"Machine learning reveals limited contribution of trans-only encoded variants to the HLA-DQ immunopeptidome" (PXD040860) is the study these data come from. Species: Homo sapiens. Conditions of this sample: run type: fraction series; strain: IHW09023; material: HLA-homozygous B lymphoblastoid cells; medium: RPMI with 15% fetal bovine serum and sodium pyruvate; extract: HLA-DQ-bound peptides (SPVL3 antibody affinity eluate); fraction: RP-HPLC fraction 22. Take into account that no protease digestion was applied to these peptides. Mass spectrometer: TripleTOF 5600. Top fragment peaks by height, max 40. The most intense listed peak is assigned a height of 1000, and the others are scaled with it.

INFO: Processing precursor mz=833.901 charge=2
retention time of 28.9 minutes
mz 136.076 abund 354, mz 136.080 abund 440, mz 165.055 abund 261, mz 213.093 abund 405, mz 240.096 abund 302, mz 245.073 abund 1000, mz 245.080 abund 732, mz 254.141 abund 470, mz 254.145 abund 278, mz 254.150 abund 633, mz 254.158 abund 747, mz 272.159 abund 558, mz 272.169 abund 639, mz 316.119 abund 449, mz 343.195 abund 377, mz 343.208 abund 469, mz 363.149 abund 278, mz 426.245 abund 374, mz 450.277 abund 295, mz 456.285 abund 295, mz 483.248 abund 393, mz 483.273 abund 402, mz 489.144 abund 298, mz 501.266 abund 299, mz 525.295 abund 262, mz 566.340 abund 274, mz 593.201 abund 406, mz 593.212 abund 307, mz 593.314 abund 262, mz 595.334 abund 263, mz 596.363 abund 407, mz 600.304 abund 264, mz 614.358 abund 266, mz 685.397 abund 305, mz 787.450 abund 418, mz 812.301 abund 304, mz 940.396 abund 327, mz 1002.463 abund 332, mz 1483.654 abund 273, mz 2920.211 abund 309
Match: ASLAITGLQAEDEADY, fairly high
Modifications: none; Monoisotopic mass: 1665.7734 Da; Explained intensity: 21%; Precursor neutral mass: 1665.787 Da; Order not fixed by the main ion series: A1-L3, T6-G7, L8-Q9, A10-Y16
Peak identities:
136.076,Y immonium
254.150,b3-H2O
272.159,b3
316.119,int AED
343.195,b4
456.285,b5
614.358,b7
812.301,y7